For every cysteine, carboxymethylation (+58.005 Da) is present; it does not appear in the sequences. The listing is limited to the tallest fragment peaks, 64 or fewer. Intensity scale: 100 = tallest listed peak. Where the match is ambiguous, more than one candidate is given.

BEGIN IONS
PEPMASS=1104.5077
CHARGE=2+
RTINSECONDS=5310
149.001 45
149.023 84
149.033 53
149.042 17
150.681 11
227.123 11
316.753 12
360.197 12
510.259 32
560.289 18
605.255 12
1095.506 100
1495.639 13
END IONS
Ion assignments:
- 360.197: y3+ +GQR
- 560.289: y5+ +AE
- 1495.639: y13+
- 510.259: b5-NH3+
- 1095.506: precursor-H2O++
Peptide candidates:
1. QPTVTSVCSETSQELAEGQR (low, 60%)

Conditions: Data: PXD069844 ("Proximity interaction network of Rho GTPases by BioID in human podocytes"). The analysed material came from Homo sapiens. Sample details: material: immortalized podocytes, streptavidin pulldown; treatment: BioID bait Rac1; genotype: nucleotide-free mutant. Proteins were subjected to digestion with trypsin. Instrument used: Orbitrap Fusion.